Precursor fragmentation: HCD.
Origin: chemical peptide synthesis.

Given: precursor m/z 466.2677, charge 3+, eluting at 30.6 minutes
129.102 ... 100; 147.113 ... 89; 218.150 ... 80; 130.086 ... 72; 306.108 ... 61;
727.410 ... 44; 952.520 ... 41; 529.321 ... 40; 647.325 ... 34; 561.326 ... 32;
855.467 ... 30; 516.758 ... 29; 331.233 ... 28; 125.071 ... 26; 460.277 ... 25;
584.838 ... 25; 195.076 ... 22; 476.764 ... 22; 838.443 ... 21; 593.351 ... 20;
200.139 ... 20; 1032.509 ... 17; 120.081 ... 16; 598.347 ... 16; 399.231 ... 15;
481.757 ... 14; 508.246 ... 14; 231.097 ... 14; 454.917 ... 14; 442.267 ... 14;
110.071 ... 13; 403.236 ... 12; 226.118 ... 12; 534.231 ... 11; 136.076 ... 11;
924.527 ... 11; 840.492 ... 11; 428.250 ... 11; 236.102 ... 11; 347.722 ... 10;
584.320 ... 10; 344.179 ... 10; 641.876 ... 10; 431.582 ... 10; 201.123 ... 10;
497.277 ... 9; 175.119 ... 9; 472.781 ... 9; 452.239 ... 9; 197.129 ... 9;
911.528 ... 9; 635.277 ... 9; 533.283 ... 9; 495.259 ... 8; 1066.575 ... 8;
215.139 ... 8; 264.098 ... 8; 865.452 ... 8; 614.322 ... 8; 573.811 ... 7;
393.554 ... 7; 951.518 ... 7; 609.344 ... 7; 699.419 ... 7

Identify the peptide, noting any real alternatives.
NPQLRNLTEIAK (0.99)

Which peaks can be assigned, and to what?
147.113,y1 +K
218.150,y2 +A
331.233,y3 +I
460.277,y4 +E
561.326,y5 +T
472.781,y8++ +RNL
529.321,y9++ +L
593.351,y10++ +Q
641.876,y11++ +P
609.344,b5
129.102,y1-H2O
130.086,y1-NH3
200.139,y2-H2O
201.123,y2-NH3
442.267,y4-H2O
584.838,y10-NH3++
195.076,b2-NH3
344.179,internal LTE

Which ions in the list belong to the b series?
b5.